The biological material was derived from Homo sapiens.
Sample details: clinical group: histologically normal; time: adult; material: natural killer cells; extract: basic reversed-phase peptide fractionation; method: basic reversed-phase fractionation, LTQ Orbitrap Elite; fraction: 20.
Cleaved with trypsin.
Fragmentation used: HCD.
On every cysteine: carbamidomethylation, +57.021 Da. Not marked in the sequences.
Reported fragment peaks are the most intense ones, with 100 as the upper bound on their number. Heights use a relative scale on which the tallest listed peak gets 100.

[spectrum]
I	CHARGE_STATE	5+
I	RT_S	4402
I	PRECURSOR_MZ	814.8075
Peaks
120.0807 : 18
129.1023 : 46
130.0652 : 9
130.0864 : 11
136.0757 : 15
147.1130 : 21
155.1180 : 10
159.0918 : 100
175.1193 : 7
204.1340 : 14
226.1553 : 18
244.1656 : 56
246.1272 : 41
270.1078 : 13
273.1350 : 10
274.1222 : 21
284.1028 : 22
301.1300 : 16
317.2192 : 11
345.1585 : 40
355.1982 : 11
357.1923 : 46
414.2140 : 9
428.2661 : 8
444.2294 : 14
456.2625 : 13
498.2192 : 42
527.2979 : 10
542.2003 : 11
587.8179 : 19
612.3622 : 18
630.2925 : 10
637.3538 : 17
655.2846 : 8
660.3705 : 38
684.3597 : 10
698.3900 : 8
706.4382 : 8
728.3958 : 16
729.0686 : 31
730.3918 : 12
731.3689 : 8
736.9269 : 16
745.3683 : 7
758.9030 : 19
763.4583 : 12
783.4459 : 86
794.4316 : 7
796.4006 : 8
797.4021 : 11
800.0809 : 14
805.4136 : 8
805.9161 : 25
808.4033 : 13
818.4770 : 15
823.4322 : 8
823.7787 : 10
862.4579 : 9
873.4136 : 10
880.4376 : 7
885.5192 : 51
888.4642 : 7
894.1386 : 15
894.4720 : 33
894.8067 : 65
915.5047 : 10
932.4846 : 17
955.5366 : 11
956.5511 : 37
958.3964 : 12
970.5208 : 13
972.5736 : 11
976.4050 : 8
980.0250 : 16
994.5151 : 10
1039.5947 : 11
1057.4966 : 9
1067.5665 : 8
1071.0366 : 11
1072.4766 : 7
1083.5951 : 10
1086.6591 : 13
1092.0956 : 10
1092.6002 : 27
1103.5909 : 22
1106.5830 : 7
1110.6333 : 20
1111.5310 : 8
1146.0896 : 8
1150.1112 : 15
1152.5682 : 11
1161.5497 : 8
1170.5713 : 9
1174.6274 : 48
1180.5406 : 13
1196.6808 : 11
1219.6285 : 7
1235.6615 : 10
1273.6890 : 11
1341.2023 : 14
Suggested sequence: CIAVGESDGSIWNPDGIDPKELEDFKLQHGSILGFPK isolated at M+1 (70%); alternatively CIAVGESDGSIWNPDGIDPKELEDFKLQ(+0.98)HGSILGFPK (20%)
Assigned peaks for the leading candidate:
imm. F 120.0807
y1-H2O 129.1023
y1-NH3 130.0864
y1 147.1130
imm. W 159.0918
y2-H2O 226.1553
y2 244.1656
a2 246.1272
int PDG 270.1078
b2 274.1222
b3 345.1585
int PKE 355.1982
int IWN 414.2140
b4 444.2294
int PDGID 498.2192
b6 630.2925
y19+++ 728.3958
y8 818.4770
y24+++ 894.1386
y24+++ isotope 894.4720
y24+++ 2nd isotope 894.8067
y9 955.5366
b10-H2O 958.3964
y17-H2O++ 970.5208
b10 976.4050
y10 1083.5951
y19++ 1092.0956
y19++ isotope 1092.6002
y11 1196.6808